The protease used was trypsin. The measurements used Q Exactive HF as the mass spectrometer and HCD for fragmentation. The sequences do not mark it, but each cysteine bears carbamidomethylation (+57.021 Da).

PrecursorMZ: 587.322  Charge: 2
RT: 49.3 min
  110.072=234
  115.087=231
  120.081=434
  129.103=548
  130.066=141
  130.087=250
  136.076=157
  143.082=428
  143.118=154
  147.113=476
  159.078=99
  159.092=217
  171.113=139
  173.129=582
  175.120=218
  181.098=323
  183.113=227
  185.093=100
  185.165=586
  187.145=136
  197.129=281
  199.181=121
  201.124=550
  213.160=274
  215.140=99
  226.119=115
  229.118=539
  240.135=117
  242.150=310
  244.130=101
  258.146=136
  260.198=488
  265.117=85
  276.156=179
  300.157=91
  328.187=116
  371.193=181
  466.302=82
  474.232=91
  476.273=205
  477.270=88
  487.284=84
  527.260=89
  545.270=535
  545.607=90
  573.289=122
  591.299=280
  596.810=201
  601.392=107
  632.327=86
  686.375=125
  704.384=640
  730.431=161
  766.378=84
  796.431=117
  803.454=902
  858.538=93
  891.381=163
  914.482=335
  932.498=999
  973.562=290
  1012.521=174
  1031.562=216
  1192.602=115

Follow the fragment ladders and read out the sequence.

A neutral mass of 1172.629 Da follows from the precursor at m/z 587.322 with charge 2+.

The y ladder begins at 19.018 (water plus a proton) and is read from the C-terminus:
y1 147.113: +128.095 = K
y2 276.156: +129.043 = E
y4 476.273: +200.117 = a gap consistent with L/I + S, or T + V
y5 591.299: +115.026 = D
y6 704.384: +113.085 = L/I
y7 803.454: +99.070 = V
y8 932.498: +129.044 = E
y9 1031.562: +99.064 = V
MH+ exceeds the last y ion by 142.07, corresponding to tentatively A + A

From a start of one proton (1.007), the b ions read from the N-terminal end:
b2 143.082: +142.075 = tentatively A + A
b3 242.150: +99.068 = V
b4 371.193: +129.043 = E

Sequence with mass gaps: (142.075 Da)VEVLD(200.117 Da)EK. L stands for leucine or isoleucine, which have the same mass.

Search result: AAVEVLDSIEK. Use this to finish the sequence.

AA accounts for the 142.075 gap (calc. 142.074).
SI accounts for the 200.117 gap (calc. 200.116).
The peptide's calculated mass is 1172.629 Da.

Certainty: 0.99
Fragment matches:
- 115.087: a(2)
- 129.103: y(1)-H2O
- 130.087: y(1)-NH3
- 143.082: b(2)
- 147.113: y(1)
- 242.150: b(3)
- 258.146: y(2)-H2O
- 276.156: y(2)
- 300.157: AVE internal
- 328.187: VEV internal
- 371.193: b(4)
- 476.273: y(4)
- 573.289: y(5)-H2O
- 591.299: y(5)
- 686.375: y(6)-H2O
- 704.384: y(6)
- 803.454: y(7)
- 914.482: y(8)-H2O
- 932.498: y(8)
- 1031.562: y(9)